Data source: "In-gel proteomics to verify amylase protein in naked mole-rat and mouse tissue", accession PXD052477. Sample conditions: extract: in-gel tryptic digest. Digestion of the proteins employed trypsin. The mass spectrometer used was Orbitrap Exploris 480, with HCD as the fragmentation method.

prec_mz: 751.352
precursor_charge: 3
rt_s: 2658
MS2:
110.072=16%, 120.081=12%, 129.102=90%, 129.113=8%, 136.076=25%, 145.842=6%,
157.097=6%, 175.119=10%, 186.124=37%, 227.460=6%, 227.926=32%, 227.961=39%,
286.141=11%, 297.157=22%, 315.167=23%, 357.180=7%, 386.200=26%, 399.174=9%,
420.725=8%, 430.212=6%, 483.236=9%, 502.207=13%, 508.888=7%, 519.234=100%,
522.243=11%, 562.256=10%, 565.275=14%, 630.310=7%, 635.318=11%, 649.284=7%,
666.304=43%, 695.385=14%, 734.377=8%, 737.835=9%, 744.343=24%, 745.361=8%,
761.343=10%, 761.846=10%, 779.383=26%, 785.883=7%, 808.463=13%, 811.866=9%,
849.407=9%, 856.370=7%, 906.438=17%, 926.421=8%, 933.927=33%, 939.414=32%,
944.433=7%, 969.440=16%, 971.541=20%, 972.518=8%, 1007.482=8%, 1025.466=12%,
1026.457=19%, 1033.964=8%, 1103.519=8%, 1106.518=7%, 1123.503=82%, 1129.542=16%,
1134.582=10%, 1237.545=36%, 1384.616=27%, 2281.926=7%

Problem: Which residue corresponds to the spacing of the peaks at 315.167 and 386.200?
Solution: A difference of 71.033 is observed; it matches alanine (A), residue mass 71.037.

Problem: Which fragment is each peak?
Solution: 175.12 is y1 +R; 519.23 is y4 +PSC[Carbamidomethyl]; 666.30 is y5 +F; 779.38 is y6 +L; 939.41 is y7 +C[Carbamidomethyl]; 1026.46 is y8 +S; 1123.50 is y9 +P; 562.26 is y9(2+); 1237.55 is y10 +N; 1384.62 is y11 +F; 761.34 is y12(2+) +H; 811.87 is y13(2+) +T; 933.93 is y15(2+) +PF; 969.44 is y16(2+) +A; 1033.96 is y17(2+) +E; 186.12 is b2 +GK; 315.17 is b3 +E; 386.20 is b4 +A; 1129.54 is b10; 565.28 is b10(2+); 502.21 is y4-NH3; 649.28 is y5-NH3; 1025.47 is y17-NH3(2+); 297.16 is b3-H2O; 357.18 is b7-H2O(2+); 483.24 is internal PFTH; 744.34 is internal PFTHFN; 110.07 is imm(H); 120.08 is imm(F); 129.11 is imm(R); 761.85 is y12(2+) isotope

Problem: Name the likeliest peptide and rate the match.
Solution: GKEAPFTHFNPSC[Carbamidomethyl]LFPSC[Carbamidomethyl]R
Confidence: 99%